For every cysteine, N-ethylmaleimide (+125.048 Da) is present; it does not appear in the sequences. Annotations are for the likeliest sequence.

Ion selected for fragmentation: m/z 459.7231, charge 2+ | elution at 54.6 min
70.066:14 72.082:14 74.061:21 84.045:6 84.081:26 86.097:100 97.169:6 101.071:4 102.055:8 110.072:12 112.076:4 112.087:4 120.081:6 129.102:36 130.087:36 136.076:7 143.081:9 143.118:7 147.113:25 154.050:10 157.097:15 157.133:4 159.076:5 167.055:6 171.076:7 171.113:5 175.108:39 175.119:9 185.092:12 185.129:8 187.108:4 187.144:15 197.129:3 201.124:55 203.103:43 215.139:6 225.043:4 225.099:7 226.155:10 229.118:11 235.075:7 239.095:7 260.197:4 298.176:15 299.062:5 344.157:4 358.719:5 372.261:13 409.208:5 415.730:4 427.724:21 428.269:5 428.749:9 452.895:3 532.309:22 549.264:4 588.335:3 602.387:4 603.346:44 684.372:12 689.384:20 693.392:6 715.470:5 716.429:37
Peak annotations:
y1 +K	147.113
y3 +FD	409.208
y5 +FK	684.372
b2 +SM[+15.9949]	235.075
y1-H2O	129.102
y1-NH3	130.087
b2-CH4SO	171.076
precursor-CH4SO^2	427.724
K-NH3 immonium	84.081
F immonium	120.081
Best candidate: SM[+15.9949]FKFDK [fairly high, 85%]; alternatively anything else [very low, 15%]
Molecular formula: C42H63N9O12S; Precursor error: -0.0 ppm; Intensity explained: 20%; Bonds covered: 3 of 6; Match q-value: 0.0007; Organism: Drosophila melanogaster; Observed mass: 917.432 Da

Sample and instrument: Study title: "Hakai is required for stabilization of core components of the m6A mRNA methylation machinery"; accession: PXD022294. Sample origin: Drosophila melanogaster. Sample conditions: strain: S2R+; material: cells; genotype: control knockdown (lacZ dsRNA). The digestion used trypsin. MS/MS on Q Exactive Plus, fragmentation by HCD.